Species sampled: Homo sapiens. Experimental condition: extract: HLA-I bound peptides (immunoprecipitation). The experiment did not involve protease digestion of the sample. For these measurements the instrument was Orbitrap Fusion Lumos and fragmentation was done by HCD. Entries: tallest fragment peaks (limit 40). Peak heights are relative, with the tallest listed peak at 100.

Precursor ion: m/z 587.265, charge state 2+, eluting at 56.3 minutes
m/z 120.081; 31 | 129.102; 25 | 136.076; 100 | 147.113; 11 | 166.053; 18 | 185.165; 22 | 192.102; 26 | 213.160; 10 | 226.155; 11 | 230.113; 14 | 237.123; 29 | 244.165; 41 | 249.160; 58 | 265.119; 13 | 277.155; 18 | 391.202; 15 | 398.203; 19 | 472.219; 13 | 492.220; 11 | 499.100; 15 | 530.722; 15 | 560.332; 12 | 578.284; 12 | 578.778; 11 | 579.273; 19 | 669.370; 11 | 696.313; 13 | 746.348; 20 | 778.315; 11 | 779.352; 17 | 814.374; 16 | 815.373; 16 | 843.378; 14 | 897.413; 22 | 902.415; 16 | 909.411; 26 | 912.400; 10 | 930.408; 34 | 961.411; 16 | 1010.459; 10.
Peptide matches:
* YTYANYHEL (prob. 0.99)
PTMs: none
Intensity explained: 26%
Bond coverage: 4 of 8
Fragment assignments:
mz,ion
398.203,y3
746.348,y6
909.411,y7
1010.459,y8
265.119,b2
237.123,a2
136.076,Y immonium